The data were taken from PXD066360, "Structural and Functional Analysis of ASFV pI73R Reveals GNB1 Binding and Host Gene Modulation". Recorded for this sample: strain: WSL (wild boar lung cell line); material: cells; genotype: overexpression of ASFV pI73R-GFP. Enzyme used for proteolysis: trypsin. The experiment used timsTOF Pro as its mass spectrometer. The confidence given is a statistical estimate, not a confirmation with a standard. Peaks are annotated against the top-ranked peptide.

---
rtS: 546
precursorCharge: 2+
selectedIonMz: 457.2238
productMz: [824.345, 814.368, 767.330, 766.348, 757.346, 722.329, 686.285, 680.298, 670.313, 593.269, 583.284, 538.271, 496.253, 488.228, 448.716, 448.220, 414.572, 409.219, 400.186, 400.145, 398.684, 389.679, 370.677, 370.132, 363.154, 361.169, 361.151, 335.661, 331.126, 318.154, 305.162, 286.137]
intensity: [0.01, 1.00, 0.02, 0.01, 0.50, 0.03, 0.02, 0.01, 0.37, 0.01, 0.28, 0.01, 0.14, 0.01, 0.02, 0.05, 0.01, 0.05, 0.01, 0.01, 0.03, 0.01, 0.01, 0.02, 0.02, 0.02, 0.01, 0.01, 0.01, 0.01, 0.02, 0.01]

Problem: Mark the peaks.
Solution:
- y3 +SFR, 409.219
- y4 +S, 496.253
- y5 +S, 583.284
- y6 +S, 670.313
- y6(2+), 335.661
- y7 +S, 757.346
- y8 +G, 814.368
- y2-17, 305.162
- y8-18(2+), 398.684
- b5-18, 400.186
- precursor-18(2+), 448.220

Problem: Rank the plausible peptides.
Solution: VGSSSSSFR [99%]

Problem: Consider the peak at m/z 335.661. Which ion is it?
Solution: Identity of m/z 335.661: y6(2+) - the last 6 residues (SSSSFR), charge 2+.

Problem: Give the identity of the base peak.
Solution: What appears at m/z 814.368 is y8, namely the last 8 residues (GSSSSSFR), charge 1+.

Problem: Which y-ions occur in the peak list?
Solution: y3, y4, y5, y6, y7 and y8.

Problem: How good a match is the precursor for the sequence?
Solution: The calculated m/z equals 457.2223; accordingly, the error equals +3.2 ppm.